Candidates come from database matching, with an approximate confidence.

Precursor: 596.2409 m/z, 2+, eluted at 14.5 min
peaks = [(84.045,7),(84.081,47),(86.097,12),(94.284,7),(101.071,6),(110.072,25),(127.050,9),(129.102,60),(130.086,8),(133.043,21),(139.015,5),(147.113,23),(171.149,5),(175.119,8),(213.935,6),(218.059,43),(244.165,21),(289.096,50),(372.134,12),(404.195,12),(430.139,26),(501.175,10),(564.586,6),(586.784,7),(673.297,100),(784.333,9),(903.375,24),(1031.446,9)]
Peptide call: C[Carbamidomethyl]GATEPGDC[Carbamidomethyl]PK
Chance of being right: 99%
Other possibilities: none found
Modifications: carbamidomethylation on C1 and carbamidomethylation on C9; Theoretical neutral mass: 1190.4696 Da; Precursor mass error: -2.0 ppm; Bonds covered: 7 of 10; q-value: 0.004; Cleavage: one end was not made by the enzyme; Order taken from the database: T4-E5, P6-D8
What each peak is: y1 at 147.113, y2 at 244.165, y3 at 404.195, y6 at 673.297, y10 at 1031.446, b2 at 218.059, b3 at 289.096, y1-18 at 129.102, y1-17 at 130.086, y7-18 at 784.333, b4-18 at 372.134, b5-18 at 501.175, a1 at 133.043, internal PGDC[Carbamidomethyl] at 430.139, E-18 immonium at 84.045, K-17 immonium at 84.081

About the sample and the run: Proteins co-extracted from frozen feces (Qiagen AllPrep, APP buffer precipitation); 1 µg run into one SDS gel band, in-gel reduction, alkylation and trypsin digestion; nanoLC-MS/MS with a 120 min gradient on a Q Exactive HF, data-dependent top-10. Recorded for this sample: organism: human gut metagenome; material: feces; clinical group: healthy; extract: protein fraction from sequential DNA/RNA/protein extraction, in-gel tryptic digest. The proteins had been digested by trypsin. The instrument was Q Exactive HF.